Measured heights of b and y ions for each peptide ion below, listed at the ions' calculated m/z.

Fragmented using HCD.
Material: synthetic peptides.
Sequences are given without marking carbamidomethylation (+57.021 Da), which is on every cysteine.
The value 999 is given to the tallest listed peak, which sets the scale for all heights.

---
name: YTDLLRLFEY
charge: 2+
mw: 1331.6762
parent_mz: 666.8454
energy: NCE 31
mz_values: [182.081, 265.118, 311.124, 380.145, 381.711, 438.253, 458.192, 493.229, 511.787, 576.308, 606.313, 727.377, 762.414, 840.461, 875.499, 953.545, 1022.567, 1068.572, 1151.609, 1169.620]
intensity_values: [509, 480, 90, 430, 50, 30, 30, 70, 20, 30, 20, 330, 190, 470, 180, 290, 340, 999, 310, 370]
annotation: ["y1", "b2", "y2", "b3", "b6^2+", "b7^2+", "y3", "b4", "b8^2+", "b9^2+", "b5", "y5", "b6", "y6", "b7", "y7", "b8", "y8", "b9", "y9"]

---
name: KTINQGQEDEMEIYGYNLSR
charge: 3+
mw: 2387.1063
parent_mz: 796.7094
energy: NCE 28
mz_values: [175.119, 262.151, 343.234, 375.235, 436.717, 489.278, 507.746, 572.267, 585.336, 637.788, 652.341, 702.309, 709.363, 758.851, 770.416, 872.426, 899.458, 985.510, 1014.485, 1114.553, 1143.528, 1245.593, 1274.568, 1403.611]
intensity_values: [20, 90, 20, 30, 100, 110, 30, 150, 30, 80, 190, 190, 849, 30, 60, 999, 50, 270, 80, 120, 220, 20, 70, 110]
annotation: ["y1", "y2", "b3", "y3", "y7^2+", "y4", "b9^2+", "b10^2+", "b5", "b11^2+", "y5", "b12^2+", "y6", "b13^2+", "b7", "y7", "b8", "y8", "b9", "y9", "b10", "y10", "b11", "b12"]

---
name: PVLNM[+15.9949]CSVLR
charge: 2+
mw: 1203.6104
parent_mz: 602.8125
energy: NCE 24
mz_values: [175.119, 197.128, 288.203, 310.213, 391.188, 424.255, 448.210, 474.303, 504.752, 554.286, 634.334, 781.370, 895.412, 1008.497, 1030.506, 1107.565]
intensity_values: [160, 679, 90, 310, 30, 90, 80, 40, 380, 120, 200, 190, 559, 999, 70, 100]
annotation: ["y1", "b2", "y2", "b3", "y6^2+", "b4", "y7^2+", "y4", "y8^2+", "y9^2+", "y5", "y6", "y7", "y8", "b9", "y9"]